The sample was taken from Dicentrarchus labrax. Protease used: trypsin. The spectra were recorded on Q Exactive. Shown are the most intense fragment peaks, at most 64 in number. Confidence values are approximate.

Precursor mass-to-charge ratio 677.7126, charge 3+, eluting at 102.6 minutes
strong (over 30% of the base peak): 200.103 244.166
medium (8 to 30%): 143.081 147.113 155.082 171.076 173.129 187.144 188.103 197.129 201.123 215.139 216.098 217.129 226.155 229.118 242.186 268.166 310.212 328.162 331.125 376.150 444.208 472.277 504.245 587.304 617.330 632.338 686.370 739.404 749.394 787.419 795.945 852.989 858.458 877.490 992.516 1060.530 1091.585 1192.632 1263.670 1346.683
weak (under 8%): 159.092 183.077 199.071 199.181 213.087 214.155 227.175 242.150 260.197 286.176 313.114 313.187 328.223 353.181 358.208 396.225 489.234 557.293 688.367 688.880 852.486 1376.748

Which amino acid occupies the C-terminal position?
That is lysine (K).

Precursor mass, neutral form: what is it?
2030.116 Da, the result of (m/z minus 1.00728) times 3.

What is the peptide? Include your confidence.
GAAQILTLATVDKNNNFLK [99%]

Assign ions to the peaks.
147.11: y(1), 200.10: b(3), 242.19: y(2)-H2O, 260.20: y(2), 268.17: TLA-H2O internal, 286.18: TLA internal, 310.21: ILT-H2O internal, 313.19: AQI internal, 328.16: b(4), 328.22: ILT internal, 632.34: y(11)^2, 688.88: y(12)^2, 739.40: y(13)^2, 749.39: y(6), 795.95: y(14)^2, 852.49: y(15)^2, 852.99: y(15)^2 13C, 877.49: y(7), 992.52: y(8), 1091.59: y(9), 1192.63: y(10), 1263.67: y(11), 1376.75: y(12)

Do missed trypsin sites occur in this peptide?
The enzyme failed to cut after K13, giving a count of 1.